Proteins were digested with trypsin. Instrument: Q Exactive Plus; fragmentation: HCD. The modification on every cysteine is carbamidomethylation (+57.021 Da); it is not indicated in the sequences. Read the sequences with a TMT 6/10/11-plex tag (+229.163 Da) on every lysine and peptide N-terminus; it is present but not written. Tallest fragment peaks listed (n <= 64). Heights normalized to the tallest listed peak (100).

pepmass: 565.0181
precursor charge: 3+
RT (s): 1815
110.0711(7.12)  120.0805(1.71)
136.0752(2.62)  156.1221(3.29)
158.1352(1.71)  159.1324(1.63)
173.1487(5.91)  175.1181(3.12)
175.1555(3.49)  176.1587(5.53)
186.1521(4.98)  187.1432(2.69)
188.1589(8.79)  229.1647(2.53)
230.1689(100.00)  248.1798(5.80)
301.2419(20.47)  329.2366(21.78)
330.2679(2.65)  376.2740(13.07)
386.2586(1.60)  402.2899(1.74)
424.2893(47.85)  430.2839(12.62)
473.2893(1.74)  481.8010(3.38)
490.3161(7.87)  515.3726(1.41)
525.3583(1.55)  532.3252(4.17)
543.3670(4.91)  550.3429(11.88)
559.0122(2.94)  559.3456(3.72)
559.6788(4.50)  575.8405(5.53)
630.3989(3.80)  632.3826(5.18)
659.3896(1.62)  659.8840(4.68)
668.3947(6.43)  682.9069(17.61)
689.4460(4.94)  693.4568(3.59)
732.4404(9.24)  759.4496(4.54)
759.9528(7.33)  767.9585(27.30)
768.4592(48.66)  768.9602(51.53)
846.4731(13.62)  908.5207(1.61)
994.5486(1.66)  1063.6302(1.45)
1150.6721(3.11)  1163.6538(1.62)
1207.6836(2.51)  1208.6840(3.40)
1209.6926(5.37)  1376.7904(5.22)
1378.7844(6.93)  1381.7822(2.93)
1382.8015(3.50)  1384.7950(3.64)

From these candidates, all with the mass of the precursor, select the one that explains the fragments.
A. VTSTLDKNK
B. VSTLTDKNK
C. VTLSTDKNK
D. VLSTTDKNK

The peptide is VTLSTDKNK (C).

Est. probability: 0.99
Fragment matches:
230.1689  cleaved tag
301.2419  a1
329.2366  b1
376.2740  y1
402.2899  a2
424.2893  y3 2+
430.2839  b2
473.2893  y2-NH3
481.8010  y4 2+
490.3161  y2
515.3726  a3
525.3583  b3-H2O
532.3252  y5 2+
543.3670  b3
559.0122  p-H2O 3+
559.3456  p-NH3 3+
559.6788  p-NH3 3+ isotope
575.8405  y6 2+
630.3989  b4
632.3826  y7 2+
659.3896  b8 2+
682.9069  y8 2+
846.4731  b6
1150.6721  y6